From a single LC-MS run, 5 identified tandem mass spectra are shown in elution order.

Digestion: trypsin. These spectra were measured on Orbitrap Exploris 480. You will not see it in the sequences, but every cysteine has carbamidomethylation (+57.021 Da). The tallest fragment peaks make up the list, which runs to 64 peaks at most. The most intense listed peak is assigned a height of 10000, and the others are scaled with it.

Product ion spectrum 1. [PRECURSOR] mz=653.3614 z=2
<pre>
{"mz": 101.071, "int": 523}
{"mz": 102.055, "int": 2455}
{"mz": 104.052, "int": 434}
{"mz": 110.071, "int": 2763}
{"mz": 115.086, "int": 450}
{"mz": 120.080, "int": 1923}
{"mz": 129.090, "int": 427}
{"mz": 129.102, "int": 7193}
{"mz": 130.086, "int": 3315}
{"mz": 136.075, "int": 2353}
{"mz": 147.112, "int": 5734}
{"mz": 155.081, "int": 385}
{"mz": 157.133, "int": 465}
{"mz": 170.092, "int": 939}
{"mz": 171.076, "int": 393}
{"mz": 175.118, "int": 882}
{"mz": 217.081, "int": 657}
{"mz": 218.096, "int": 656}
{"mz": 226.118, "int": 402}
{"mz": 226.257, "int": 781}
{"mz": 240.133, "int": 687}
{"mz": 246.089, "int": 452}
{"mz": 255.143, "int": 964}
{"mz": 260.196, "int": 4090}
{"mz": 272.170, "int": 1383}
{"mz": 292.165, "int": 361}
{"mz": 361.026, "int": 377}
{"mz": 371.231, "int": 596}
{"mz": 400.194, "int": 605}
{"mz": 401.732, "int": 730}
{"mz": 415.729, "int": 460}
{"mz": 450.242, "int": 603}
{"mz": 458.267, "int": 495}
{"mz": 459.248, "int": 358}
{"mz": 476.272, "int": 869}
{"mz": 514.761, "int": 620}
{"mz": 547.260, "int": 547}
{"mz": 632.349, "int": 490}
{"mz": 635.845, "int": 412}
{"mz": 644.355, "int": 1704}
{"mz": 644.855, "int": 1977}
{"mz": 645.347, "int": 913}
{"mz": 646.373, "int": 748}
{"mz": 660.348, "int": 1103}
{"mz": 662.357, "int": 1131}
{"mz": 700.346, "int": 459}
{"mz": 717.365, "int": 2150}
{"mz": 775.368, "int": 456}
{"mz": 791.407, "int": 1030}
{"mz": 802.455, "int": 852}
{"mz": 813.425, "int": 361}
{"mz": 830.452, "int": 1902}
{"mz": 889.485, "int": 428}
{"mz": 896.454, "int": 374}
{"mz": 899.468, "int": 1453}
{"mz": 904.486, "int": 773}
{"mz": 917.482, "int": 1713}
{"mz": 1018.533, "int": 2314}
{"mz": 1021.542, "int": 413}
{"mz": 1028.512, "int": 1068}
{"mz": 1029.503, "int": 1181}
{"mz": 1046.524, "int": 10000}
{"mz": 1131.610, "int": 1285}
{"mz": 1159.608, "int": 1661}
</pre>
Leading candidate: QRDFLGLSEIK - high
Mods: none | Chemical formula: C58H96N16O18 | Observed mass: 1304.708 Da
Ions assigned:
- b9, 1046.524
- y1-H2O, 129.102
- y1, 147.112
- y2, 260.196
- y1-NH3, 130.086
- imm E, 102.055
- a9, 1018.533
- b6, 717.365
- p-NH3^2, 644.855
- imm F, 120.080
- b7, 830.452
- b8, 917.482
- p-H2O^2, 644.355
- b10, 1159.608
- b8-H2O, 899.468
- a10, 1131.610
- b9-NH3, 1029.503
- b5, 660.348
- b9-H2O, 1028.512
- y4, 476.272
- a7, 802.455
- y6, 646.373
- int(SE), 217.081
- b9-H2O^2, 514.761
- b3, 400.194
- b8-H2O^2, 450.242
- y3-H2O, 371.231
- b4, 547.260
- a1, 101.071
- a5, 632.349
- b7^2, 415.729
- b6-NH3, 700.346
- a8, 889.485
- y9, 1021.542
- b7-NH3, 813.425
- b8^2, 459.248

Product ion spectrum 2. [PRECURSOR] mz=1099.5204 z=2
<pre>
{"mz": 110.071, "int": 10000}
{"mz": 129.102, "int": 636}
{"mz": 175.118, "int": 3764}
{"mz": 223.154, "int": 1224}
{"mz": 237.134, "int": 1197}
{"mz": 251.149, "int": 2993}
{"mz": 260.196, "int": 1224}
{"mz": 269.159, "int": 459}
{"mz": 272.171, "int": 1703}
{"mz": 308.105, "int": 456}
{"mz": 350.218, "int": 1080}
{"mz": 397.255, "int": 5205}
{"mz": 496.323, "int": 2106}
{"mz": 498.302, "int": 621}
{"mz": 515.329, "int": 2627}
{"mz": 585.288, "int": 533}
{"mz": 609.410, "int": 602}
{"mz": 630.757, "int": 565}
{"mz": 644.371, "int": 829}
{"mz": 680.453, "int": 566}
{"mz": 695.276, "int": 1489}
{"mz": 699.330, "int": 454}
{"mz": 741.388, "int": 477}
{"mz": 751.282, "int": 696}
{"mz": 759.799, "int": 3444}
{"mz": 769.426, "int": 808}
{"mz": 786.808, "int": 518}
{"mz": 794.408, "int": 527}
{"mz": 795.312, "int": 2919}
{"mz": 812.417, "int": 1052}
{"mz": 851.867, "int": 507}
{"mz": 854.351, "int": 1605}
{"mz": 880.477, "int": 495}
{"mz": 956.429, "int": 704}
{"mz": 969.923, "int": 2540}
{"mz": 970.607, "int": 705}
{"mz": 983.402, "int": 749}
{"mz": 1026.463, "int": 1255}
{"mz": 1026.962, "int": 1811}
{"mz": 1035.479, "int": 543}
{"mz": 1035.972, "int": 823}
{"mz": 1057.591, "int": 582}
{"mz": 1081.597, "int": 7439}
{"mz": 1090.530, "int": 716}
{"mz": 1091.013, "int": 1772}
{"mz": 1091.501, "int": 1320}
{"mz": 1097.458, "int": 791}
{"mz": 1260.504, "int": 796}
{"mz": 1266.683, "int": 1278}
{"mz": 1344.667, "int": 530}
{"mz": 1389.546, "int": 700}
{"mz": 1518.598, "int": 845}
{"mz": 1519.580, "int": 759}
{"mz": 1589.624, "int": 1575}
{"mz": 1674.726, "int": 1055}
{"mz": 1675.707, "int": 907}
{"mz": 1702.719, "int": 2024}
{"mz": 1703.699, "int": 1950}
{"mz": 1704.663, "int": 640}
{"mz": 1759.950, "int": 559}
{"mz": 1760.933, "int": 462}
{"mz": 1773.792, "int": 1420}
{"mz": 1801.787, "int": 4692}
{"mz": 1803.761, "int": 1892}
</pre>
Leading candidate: CFFRQDENYEEAIVHLK - high
Mods: only the fixed ones | Chemical formula: C98H144N26O30S | Observed mass: 2197.026 Da
Ions assigned:
- imm H, 110.071
- y3, 397.255
- b14, 1801.787
- b11^2, 759.799
- int(HL), 251.149
- b12^2, 795.312
- b15^2, 969.923
- y4, 496.323
- b13, 1702.719
- b16^2 iso1, 1026.962
- p-NH3^2, 1091.013
- b6, 854.351
- b12, 1589.624
- b10^2, 695.276
- a14, 1773.792
- b16^2, 1026.463
- int(HL-CO), 223.154
- y2, 260.196
- int(VH), 237.134
- int(IVH), 350.218
- a13, 1674.726
- b11, 1518.598
- b9, 1260.504
- b8, 1097.458
- b7, 983.402
- p-H2O^2, 1090.530
- b10, 1389.546
- b11-NH3^2, 751.282
- y1-H2O, 129.102
- y5, 609.410
- y6, 680.453
- b9^2, 630.757
- y11, 1344.667
- b12-NH3^2, 786.808
- b13^2, 851.867
- b2, 308.105

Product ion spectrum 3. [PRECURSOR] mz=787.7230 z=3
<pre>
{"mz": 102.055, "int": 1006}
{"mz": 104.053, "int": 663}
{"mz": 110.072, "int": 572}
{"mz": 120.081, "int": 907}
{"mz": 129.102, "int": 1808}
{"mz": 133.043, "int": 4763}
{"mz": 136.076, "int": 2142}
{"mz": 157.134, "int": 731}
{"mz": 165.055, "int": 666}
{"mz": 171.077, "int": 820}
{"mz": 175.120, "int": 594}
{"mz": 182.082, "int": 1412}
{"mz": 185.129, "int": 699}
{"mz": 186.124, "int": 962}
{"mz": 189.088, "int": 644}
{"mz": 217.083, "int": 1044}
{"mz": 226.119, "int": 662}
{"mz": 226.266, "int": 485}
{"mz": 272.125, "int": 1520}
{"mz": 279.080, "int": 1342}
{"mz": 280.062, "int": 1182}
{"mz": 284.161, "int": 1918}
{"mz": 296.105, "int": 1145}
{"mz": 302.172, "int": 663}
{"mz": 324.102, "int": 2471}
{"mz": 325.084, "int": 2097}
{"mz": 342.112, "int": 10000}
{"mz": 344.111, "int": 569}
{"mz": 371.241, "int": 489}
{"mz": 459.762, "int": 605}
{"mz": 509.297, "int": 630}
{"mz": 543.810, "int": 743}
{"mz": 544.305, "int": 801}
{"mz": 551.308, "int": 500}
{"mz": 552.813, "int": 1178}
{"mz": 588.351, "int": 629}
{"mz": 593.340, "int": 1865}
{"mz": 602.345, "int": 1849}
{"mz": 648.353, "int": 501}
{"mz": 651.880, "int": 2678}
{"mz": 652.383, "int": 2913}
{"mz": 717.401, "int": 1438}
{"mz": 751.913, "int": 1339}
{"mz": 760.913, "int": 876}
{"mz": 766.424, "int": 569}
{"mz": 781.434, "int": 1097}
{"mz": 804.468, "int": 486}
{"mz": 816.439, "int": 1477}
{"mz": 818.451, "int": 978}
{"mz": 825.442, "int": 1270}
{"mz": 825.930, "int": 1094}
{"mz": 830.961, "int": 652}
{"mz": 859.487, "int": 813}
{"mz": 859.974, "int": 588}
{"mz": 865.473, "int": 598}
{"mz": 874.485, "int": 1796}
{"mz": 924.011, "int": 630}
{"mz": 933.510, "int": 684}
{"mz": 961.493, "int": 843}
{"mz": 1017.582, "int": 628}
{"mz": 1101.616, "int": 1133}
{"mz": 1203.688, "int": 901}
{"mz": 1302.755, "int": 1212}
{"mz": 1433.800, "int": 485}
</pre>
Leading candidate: LAGKPTHVNVSVVMSEVDGVCY - high
Mods: only the fixed ones | Chemical formula: C102H165N27O33S2 | Observed mass: 2360.147 Da
Ions assigned:
- y2, 342.112
- imm C(cam), 133.043
- b13^2 iso1, 652.383
- b13^2, 651.880
- y2-H2O, 324.102
- imm Y, 136.076
- b12-H2O^2, 593.340
- b12^2, 602.345
- int(VDG), 272.125
- b16-H2O^2, 816.439
- b14^2, 717.401
- y1, 182.082
- b15-H2O^2, 751.913
- b16^2, 825.442
- b13, 1302.755
- b11^2, 552.813
- int(SE), 217.083
- imm E, 102.055
- int(GK), 186.124
- b12, 1203.688
- b15^2, 760.913
- b11-NH3^2, 544.305
- b11-H2O^2, 543.810
- a2, 157.134
- b2, 185.129
- imm M, 104.053
- int(SE-CO), 189.088
- b10^2, 509.297
- b10, 1017.582
- b9^2, 459.762
- imm H, 110.072
- b8, 804.468
- b14, 1433.800

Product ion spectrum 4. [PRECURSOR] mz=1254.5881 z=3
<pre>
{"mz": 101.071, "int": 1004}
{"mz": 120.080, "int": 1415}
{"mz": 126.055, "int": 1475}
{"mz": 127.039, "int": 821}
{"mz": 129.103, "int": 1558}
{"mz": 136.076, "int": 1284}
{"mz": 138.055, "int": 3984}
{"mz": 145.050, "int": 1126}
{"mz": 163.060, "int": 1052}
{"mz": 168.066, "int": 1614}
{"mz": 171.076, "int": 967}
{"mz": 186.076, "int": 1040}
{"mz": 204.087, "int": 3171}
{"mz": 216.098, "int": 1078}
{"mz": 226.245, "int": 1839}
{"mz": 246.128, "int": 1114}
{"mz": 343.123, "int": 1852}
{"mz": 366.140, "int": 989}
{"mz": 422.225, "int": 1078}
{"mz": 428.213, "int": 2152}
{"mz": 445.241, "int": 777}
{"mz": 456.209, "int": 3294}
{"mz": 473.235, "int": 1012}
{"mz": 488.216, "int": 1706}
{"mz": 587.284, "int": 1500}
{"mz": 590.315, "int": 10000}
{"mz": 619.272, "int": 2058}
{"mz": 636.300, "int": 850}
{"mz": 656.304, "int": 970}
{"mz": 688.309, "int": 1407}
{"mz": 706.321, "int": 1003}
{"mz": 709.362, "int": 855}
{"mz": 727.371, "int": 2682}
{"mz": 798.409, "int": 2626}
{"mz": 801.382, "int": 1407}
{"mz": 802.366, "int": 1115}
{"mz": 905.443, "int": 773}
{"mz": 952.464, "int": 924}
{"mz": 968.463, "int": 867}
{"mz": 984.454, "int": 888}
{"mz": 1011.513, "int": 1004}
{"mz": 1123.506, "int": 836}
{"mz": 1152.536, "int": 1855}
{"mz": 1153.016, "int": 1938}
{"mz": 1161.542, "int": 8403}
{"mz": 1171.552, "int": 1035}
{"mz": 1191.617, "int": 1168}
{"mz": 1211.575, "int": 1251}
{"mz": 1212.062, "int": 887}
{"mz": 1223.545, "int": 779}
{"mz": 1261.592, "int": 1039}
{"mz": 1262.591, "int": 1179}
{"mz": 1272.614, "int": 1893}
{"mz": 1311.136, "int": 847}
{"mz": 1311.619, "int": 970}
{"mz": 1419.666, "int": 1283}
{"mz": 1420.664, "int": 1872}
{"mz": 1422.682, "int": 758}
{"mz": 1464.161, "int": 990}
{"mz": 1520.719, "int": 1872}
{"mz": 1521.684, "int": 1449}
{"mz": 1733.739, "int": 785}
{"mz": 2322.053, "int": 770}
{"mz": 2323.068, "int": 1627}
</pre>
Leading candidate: QSSGLYSLSSMVTVPASTSETQTFTCNVAHPASSTK - fairly high
Mods: only the fixed ones | Chemical formula: C158H253N43O59S2 | Observed mass: 3760.742 Da
Ions assigned:
- y6, 590.315
- y22^2, 1161.542
- b5-NH3, 456.209
- y7, 727.371
- y8, 798.409
- b6-NH3, 619.272
- y22-NH3^2, 1153.016
- y12, 1272.614
- y13 iso1, 1420.664
- y14, 1520.719
- y22-H2O^2, 1152.536
- b4-NH3, 343.123
- y22 iso1, 2323.068
- y1-H2O, 129.103
- imm F, 120.080
- imm Y, 136.076
- y13, 1419.666
- b2, 216.098
- y4, 422.225
- y24^2, 1261.592
- y11, 1171.552
- b5, 473.235
- a1, 101.071
- y10, 1011.513
- y7-H2O, 709.362
- b6, 636.300
- y25^2, 1311.136
- b11-H2O, 1123.506
- b12-NH3, 1223.545
- a5, 445.241
- b9-H2O, 905.443
- y22, 2322.053
- b14-H2O, 1422.682

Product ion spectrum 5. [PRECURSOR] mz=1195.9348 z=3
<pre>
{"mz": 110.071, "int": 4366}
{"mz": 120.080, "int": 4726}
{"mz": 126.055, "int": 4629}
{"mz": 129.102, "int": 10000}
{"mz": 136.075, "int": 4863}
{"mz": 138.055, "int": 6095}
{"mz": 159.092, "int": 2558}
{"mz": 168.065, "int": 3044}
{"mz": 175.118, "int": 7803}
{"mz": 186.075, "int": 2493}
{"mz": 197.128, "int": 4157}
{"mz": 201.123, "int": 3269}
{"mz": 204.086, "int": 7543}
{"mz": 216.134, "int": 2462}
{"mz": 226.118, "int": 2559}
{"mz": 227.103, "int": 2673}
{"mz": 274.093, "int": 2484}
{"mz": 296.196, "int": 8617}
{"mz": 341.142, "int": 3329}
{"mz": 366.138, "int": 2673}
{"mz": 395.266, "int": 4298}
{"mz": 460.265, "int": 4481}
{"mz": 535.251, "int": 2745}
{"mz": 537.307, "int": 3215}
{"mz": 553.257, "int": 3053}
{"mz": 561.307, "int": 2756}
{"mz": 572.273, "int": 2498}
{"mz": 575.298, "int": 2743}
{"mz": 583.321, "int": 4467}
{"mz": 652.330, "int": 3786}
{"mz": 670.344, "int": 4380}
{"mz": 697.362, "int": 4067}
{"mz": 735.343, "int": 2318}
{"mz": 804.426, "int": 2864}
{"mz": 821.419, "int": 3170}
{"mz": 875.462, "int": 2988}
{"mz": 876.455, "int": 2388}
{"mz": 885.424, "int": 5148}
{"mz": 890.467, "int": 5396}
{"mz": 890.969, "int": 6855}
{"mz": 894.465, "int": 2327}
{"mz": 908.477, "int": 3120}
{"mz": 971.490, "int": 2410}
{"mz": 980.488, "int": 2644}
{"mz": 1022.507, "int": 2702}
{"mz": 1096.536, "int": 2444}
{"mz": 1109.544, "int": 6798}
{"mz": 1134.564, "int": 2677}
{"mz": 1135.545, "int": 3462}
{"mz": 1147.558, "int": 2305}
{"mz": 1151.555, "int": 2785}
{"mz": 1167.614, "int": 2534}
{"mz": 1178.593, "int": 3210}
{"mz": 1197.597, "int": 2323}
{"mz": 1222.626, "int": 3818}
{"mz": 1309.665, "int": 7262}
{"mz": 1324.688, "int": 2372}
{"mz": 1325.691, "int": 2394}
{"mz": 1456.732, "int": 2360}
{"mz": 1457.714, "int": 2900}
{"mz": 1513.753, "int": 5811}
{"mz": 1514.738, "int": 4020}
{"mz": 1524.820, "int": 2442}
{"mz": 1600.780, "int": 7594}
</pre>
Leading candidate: ESGPSLVKPSQTLSLTCTVSGFSLSNYDVAWVR - fairly high
Mods: only the fixed ones | Chemical formula: C158H249N41O52S | Observed mass: 3584.783 Da
Ions assigned:
- y1, 175.118
- y14, 1600.780
- y11, 1309.665
- y9, 1109.544
- y13, 1513.753
- y7-H2O, 890.467
- imm Y, 136.075
- imm F, 120.080
- y3, 460.265
- b7, 670.344
- b14-H2O^2, 697.362
- y10, 1222.626
- b7-H2O, 652.330
- y7, 908.477
- b6-H2O, 553.257
- b16-H2O^2, 804.426
- y8, 1022.507
- imm W, 159.092
- b15, 1524.820
- b13 iso1, 1325.691
- b13, 1324.688
- y12, 1456.732